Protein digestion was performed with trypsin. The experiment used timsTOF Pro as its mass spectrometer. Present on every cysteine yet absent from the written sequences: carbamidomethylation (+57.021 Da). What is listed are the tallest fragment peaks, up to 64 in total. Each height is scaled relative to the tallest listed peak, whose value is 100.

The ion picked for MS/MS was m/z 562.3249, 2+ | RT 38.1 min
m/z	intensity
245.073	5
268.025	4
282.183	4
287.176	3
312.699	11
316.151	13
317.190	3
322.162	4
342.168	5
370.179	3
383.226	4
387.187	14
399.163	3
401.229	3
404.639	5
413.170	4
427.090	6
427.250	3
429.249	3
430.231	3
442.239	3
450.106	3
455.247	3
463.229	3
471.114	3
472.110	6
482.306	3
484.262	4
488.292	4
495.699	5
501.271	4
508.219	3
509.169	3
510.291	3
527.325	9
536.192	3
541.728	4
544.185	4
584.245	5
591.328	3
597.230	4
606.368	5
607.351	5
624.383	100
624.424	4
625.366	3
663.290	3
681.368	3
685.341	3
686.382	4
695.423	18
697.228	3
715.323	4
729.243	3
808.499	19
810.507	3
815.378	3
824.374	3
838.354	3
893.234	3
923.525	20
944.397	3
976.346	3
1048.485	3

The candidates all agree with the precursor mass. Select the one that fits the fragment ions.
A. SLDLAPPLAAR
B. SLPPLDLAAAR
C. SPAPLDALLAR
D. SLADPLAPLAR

Result: A, SLDLAPPLAAR. Series b and y, matched ions: 8 for A, 2 for B, 0 for C and 3 for D.

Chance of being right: 99%
Peaks accounted for:
y6 624.383
y9 923.525
y8 808.499
y7 695.423
b3 316.151
y6^2+ 312.699
y5 527.325
y6-17 607.351
LAP internal 282.183
y3 317.190
y10-17^2+ 510.291